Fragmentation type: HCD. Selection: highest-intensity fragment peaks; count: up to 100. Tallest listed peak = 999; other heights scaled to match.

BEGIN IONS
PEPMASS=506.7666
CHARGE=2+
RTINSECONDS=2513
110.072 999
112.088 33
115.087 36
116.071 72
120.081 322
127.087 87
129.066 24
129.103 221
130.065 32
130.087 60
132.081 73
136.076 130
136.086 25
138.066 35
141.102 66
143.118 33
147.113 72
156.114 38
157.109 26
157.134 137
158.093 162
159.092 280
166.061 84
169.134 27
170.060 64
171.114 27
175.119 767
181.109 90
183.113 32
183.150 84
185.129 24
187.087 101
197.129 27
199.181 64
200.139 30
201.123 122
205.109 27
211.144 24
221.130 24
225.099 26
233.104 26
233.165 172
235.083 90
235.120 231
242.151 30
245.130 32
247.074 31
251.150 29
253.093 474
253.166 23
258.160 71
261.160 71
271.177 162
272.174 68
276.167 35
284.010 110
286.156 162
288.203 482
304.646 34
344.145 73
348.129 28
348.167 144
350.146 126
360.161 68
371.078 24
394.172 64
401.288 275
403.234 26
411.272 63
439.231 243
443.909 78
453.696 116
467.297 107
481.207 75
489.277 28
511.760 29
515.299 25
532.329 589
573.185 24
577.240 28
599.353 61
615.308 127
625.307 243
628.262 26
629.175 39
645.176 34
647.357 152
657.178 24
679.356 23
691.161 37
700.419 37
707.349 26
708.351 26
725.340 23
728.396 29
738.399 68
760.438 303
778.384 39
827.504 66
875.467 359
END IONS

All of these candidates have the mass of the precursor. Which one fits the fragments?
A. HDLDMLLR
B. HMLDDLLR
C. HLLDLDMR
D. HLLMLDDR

The answer is A. Matched b and y ion counts: 9 for A, 5 for B, 3 for C and 3 for D.

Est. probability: 0.99
Fragment assignments: 175.119 [y1] | 288.203 [y2] | 401.288 [y3] | 532.329 [y4] | 647.357 [y5] | 760.438 [y6] | 875.467 [y7] | 253.093 [b2] | 481.207 [b4] | 157.109 [y1-H2O] | 158.093 [y1-NH3] | 271.177 [y2-NH3] | 515.299 [y4-NH3] | 235.083 [b2-H2O] | 348.167 [b3-H2O] | 225.099 [a2] | 247.074 [internal DM] | 344.145 [internal DLD] | 360.161 [internal LDM] | 110.072 [imm(H)] | 112.088 [imm(R-NH3)]